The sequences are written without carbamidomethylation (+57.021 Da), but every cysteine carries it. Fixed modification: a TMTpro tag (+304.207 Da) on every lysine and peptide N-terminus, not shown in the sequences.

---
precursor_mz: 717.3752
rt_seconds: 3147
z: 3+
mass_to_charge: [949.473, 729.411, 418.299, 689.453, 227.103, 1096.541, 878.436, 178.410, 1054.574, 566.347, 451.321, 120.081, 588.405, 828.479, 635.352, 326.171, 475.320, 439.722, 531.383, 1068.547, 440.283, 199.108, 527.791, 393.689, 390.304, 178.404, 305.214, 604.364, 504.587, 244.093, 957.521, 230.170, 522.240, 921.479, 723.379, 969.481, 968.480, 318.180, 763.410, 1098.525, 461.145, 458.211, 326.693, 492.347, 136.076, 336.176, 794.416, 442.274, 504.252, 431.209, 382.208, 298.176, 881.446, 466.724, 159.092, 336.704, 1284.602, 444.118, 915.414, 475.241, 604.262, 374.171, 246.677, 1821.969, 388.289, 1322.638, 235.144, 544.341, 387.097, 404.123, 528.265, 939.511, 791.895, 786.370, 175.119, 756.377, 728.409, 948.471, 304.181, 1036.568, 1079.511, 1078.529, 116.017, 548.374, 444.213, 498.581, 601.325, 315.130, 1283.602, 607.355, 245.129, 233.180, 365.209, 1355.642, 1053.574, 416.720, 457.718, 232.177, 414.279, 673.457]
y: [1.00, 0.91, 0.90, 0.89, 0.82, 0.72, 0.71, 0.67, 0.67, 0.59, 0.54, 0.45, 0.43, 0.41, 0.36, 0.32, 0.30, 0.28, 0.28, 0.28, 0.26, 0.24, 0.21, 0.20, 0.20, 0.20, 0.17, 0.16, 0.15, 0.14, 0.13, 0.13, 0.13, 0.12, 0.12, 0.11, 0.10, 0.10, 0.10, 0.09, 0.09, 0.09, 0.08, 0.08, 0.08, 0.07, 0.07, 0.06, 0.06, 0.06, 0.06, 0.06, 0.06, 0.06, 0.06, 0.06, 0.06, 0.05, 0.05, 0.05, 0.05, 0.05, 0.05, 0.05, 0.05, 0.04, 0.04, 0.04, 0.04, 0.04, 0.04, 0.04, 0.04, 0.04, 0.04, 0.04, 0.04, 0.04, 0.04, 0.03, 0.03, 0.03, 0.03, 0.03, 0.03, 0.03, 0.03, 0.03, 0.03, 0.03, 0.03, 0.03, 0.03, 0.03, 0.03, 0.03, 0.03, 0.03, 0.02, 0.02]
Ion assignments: y1 451.321; y2 566.347; y3 729.411; y3^2 365.209; y4 828.479; y5 957.521; y6 1054.574; y6^2 527.791; y7^2 601.325; b1 418.299; b2 475.320; b3 635.352; b4 763.410; b5 878.436; b6 949.473; b7 1096.541; b9 1322.638; y5-H2O 939.511; y6-H2O 1036.568; b7-H2O 1078.529; b7-NH3 1079.511; a1 390.304; a3 607.355; a6 921.479; a7 1068.547; internal PE-CO 199.108; internal PE 227.103; internal QD 244.093; internal FP 245.129; internal QDA 315.130; internal PEV 326.171; internal FPE 374.171; internal CQD 404.123; internal GCQD 461.145; internal PEVYD 604.262; imm F 120.081; imm Y 136.076; whole tag 305.214
Proposed peptide: LGCQDAFPEVYDK
Reliability: confident
Mods: only the fixed ones
Calculated mass: 2149.1011 Da
Precursor error: +1.2 ppm
Share of listed intensity explained: 63%
Bond coverage: 12 of 12
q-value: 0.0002
Species: Homo sapiens

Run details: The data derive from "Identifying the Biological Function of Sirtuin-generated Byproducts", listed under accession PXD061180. Species of origin: Homo sapiens. Sample conditions: strain: HCT116; material: cell lysate; extract: soluble fraction after 48-58 °C heat gradient; multiplexed treatments: water control, O-acetyl-ADP-ribose, ADP-ribose, nicotinamide, NAD, AMP (1 mM each). Digestion: trypsin. Spectra from Orbitrap Fusion Lumos, fragmentation method HCD.